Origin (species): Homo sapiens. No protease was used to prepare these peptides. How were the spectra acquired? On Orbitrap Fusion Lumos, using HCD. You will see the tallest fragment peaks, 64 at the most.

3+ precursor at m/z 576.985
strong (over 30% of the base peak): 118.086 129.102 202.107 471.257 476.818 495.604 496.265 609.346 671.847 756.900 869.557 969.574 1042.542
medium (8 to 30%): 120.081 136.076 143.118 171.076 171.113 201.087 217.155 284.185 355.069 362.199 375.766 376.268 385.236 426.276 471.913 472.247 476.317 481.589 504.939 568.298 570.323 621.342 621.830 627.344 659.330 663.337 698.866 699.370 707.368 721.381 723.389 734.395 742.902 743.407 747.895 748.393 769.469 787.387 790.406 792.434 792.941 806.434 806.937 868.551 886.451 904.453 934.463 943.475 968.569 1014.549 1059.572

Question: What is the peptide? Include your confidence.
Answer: TRTHINYGVKGDVAVV (confident)

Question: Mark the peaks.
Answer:
118.09: y1
136.08: immonium Y
217.16: y2
362.20: b6^2
496.27: b4
609.35: b5
663.34: b12-NH3^2
671.85: b12^2
721.38: b13^2
723.39: b6
747.90: b14-H2O^2
748.39: b14-NH3^2
756.90: b14^2
806.43: b15^2
806.94: b15^2 iso1
886.45: b7
943.48: b8
1014.55: a9
1042.54: b9

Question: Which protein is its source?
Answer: Trifunctional enzyme subunit alpha, mitochondrial (HADHA, P40939), residues 37 to 52.